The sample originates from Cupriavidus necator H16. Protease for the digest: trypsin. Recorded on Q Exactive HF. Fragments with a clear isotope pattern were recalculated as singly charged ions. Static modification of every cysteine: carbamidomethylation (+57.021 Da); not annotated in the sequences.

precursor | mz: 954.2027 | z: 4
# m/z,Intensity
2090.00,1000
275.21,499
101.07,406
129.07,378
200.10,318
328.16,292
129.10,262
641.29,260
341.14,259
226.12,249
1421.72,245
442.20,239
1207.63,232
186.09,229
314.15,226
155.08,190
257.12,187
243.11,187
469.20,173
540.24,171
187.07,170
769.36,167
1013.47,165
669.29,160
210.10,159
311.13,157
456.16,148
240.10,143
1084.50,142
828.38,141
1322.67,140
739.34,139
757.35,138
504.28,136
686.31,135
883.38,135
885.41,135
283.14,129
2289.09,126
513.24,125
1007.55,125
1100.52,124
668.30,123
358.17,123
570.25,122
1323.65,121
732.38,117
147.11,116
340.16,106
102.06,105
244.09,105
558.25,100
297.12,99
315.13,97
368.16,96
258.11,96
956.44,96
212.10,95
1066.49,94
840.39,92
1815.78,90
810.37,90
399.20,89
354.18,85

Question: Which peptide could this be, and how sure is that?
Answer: AGEGATAGAAAGAGAAGGQQAQPQDDNVVDAEFKEVNDKK, probability 99%

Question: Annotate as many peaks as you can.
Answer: 101.07 a2; 102.06 imm E; 129.07 b2; 129.10 y1-H2O; 147.11 y1; 186.09 int GQ; 187.07 int GE; 200.10 int QA; 226.12 int QP; 240.10 b3-H2O; 243.11 int GGQ; 244.09 int QD; 257.12 int QQ; 258.11 b3; 275.21 y2; 297.12 b4-H2O; 314.15 int GQQ; 315.13 b4; 328.16 int QQA; 341.14 int PQD; 354.18 int QPQ; 358.17 int NDK; 368.16 b5-H2O; 469.20 b6-H2O; 504.28 y4; 540.24 b7-H2O; 558.25 b7; 668.30 b9-H2O; 669.29 int PQDDNV; 686.31 b9; 732.38 y6; 739.34 b10-H2O; 757.35 b10; 810.37 b11-H2O; 828.38 b11; 885.41 b12; 956.44 b13; 1007.55 y8; 1013.47 b14; 1066.49 b15-H2O; 1084.50 b15; 1100.52 y19-H2O^2+; 1207.63 y10; 1322.67 y11; 1421.72 y12; 2090.00 y18; 2289.09 y20

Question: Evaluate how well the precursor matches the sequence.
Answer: The error is -0.5 ppm relative to the theoretical m/z of 954.2032.

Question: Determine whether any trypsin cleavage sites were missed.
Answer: 2 skipped, after K34 and K39.

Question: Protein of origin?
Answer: Chaperone protein DnaK (dnaK, Q0K757), residues 611 to 650.

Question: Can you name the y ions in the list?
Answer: y1, y2, y4, y6, y8, y10, y11, y12, y18 and y20.